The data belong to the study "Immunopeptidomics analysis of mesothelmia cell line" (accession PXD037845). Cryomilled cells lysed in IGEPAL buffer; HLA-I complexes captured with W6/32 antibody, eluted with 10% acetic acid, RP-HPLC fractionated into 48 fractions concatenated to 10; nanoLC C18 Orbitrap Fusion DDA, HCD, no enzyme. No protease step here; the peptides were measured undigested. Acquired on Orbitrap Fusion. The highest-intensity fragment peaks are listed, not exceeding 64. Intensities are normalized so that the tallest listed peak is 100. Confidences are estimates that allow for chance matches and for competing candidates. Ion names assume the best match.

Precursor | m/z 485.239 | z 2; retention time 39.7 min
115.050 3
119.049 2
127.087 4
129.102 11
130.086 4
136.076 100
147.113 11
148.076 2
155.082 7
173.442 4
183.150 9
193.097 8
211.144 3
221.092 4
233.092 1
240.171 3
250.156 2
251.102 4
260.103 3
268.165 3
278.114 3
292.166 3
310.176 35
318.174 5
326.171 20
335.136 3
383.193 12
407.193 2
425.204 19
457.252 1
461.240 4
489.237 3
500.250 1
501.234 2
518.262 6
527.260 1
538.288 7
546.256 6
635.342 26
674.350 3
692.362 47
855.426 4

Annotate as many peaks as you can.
[(147.11, "y(1)"), (310.18, "y(2)"), (425.20, "y(3)"), (538.29, "y(4)"), (635.34, "y(5)"), (318.17, "y(5) 2+"), (692.36, "y(6)"), (855.43, "y(7)"), (115.05, "b(2)"), (278.11, "b(3)"), (335.14, "b(4)"), (129.10, "y(1)-H2O"), (130.09, "y(1)-NH3"), (292.17, "y(2)-H2O"), (407.19, "y(3)-H2O"), (674.35, "y(6)-H2O"), (260.10, "b(3)-H2O"), (527.26, "b(6)-H2O"), (127.09, "int. GP-CO"), (155.08, "int. GP"), (183.15, "int. PI-CO"), (193.10, "int. GY-CO"), (211.14, "int. PI"), (221.09, "int. GY"), (268.17, "int. GPI"), (326.17, "int. PID"), (383.19, "int. GPID"), (489.24, "int. PIDY"), (136.08, "imm Y")]

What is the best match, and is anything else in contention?
GGYGPIDYK - 99%

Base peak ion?
At m/z 136.076 the ion is imm Y, which denotes the immonium ion of tyrosine.